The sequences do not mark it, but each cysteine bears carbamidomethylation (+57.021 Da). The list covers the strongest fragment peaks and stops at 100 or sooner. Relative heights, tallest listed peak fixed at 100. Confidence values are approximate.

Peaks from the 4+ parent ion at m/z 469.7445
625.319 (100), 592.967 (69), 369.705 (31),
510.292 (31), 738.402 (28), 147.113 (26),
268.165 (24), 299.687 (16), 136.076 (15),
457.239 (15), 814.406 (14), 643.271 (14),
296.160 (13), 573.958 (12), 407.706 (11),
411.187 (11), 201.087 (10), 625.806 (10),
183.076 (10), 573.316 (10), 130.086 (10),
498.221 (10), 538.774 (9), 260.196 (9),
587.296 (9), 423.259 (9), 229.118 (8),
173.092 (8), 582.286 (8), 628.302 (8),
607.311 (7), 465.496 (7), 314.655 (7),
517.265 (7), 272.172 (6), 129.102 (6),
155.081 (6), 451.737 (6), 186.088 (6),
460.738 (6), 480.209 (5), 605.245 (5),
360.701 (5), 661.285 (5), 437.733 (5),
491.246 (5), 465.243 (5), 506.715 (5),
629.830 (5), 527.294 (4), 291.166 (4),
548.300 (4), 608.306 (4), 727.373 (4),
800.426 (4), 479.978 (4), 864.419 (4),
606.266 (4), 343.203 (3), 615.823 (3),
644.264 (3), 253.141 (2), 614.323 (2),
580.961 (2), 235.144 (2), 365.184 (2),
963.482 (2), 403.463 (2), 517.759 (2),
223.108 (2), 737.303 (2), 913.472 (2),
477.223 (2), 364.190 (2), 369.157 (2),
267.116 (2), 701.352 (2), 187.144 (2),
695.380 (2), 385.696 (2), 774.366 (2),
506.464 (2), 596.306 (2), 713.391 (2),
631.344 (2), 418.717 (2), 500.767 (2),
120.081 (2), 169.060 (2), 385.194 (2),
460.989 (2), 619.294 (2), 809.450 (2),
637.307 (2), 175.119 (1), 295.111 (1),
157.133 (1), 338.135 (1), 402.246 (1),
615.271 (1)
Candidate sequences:
1. LGDRALSSYVSVHAESGK: uncertain, 45%
2. VGERALSSYVSVHAESGK: uncertain, 45%
Fragment assignments, taking the likeliest candidate:
147.113,y1
136.076,Imm-Y
457.239,y9^2+
814.406,y8
407.706,y8^2+
625.806,y12^2+
130.086,y1-17
538.774,y10^2+
582.286,y11^2+
628.302,y6
465.496,precursor-18^4+ isotope
314.655,y6^2+
129.102,y1-18
491.246,y5
465.243,precursor-18^4+
291.166,y3
727.373,y7
800.426,b8
615.823,b12-18^2+
963.482,b9
913.472,y9
364.190,y7^2+
695.380,b7-18
713.391,b7
338.135,SSY internal

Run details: In terms of species, the sample is from Homo sapiens. Digestion protease: trypsin. Note that fragmentation was by HCD.